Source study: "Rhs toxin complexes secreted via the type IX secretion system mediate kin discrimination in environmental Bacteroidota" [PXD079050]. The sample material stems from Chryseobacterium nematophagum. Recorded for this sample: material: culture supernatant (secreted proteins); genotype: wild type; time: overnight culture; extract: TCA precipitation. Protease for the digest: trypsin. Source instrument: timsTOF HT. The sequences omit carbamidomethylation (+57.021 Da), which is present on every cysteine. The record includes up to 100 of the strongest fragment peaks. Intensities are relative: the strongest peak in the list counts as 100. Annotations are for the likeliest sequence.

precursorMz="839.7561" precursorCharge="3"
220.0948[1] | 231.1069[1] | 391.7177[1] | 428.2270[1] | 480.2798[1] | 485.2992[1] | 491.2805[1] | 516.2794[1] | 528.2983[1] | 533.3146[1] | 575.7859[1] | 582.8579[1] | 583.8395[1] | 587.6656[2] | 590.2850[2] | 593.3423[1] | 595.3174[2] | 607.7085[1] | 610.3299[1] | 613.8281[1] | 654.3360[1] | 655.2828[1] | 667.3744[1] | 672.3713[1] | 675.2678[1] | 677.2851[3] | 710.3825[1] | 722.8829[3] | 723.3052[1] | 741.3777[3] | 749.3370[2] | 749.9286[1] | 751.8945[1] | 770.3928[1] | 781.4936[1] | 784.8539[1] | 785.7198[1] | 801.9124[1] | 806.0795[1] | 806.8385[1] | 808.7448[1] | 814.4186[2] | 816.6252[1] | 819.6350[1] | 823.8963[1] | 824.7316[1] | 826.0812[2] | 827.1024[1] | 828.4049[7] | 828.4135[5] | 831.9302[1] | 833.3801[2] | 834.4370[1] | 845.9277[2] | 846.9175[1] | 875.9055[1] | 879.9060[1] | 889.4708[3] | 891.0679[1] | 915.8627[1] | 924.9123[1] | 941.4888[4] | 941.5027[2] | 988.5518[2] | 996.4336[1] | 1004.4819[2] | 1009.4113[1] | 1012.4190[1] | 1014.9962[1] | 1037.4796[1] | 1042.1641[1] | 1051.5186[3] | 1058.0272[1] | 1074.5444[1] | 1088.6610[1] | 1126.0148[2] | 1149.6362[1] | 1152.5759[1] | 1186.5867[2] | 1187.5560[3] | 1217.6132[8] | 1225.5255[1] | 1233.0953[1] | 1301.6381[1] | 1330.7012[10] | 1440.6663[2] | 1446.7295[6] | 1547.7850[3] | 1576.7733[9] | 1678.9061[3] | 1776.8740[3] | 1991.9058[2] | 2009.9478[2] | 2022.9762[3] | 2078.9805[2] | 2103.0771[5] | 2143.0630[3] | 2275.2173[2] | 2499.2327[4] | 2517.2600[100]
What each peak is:
491.2805	y5
654.3360	y6 +Y
741.3777	y7 +S
828.4135	y8 +S
941.4888	y9 +L
1187.5560	y11 +DM
1074.5444	y19++
1217.6132	b11
1330.7012	b12 +L
1576.7733	b14 +DM
1776.8740	b16 +LS
2009.9478	b18-NH3
2517.2600	precursor
Sequence: TPGNKEKDAYILDMLSSYLSSGK - 90%
PTMs: none | Matched intensity: 50% | Bond coverage: 8 of 22 | Measured neutral mass: 2516.246 Da